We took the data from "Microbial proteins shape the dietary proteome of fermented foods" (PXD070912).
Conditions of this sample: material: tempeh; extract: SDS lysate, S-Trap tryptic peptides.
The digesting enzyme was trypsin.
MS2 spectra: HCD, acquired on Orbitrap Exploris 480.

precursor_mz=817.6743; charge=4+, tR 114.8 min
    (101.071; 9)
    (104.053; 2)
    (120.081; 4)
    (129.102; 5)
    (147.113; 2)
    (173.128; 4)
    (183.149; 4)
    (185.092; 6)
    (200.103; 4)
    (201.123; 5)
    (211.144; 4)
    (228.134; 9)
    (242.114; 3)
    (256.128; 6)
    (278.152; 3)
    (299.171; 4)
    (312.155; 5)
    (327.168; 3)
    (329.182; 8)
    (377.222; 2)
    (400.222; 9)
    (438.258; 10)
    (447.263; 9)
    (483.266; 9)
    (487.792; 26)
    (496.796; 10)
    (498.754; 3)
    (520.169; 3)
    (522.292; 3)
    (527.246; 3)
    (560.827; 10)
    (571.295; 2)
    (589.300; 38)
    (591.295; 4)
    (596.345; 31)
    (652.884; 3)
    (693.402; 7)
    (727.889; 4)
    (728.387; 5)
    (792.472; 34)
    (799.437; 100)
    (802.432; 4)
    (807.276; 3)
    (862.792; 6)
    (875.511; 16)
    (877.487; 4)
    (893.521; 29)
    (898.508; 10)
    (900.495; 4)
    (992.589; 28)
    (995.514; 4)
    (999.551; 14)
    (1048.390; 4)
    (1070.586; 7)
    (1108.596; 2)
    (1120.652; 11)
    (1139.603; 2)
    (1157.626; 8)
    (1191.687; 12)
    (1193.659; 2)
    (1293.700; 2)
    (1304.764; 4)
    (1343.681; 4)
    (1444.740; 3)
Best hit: (ac)-AAAARPLVTVQALDSDMATDASATVPIPDVMK
Match confidence: very likely, 90%
Mods: acetylation on the N-terminus
Elemental formula: C140H235N37O48S2
Monoisotopic mass: 3266.6527 Da
Intensity explained: 90%
Bonds covered: 22 of 31
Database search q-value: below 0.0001
What each peak is:
ion	m/z
Imm-Q	101.071
Imm-M	104.053
y1-H2O+	129.102
y1+	147.113
int(VT-CO)	173.128
int(PL-CO)	183.149
b2+	185.092
int(QA)	200.103
int(VT)	201.123
int(PL)	211.144
a3+	228.134
b3+	256.128
y2+	278.152
a4+	299.171
int(PDV)	312.155
b4+	327.168
int(TVQ)	329.182
y3+	377.222
y7++	400.222
b9-H2O++	438.258
b9++	447.263
b5+	483.266
b10-H2O++	487.792
b10++	496.796
int(PIPDV)	522.292
b11++	560.827
y5-H2O+	571.295
y5+	589.300
b12++	596.345
b13++	652.884
b7+	693.402
b8+	792.472
y7+	799.437
b16-H2O++	802.432
b9-H2O+	875.511
b9+	893.521
y8+	898.508
b10+	992.589
y9+	999.551
y10+	1070.586
b11+	1120.652
y11-H2O+	1139.603
y11+	1157.626
b12+	1191.687
b13+	1304.764
y13+	1343.681
y14+	1444.740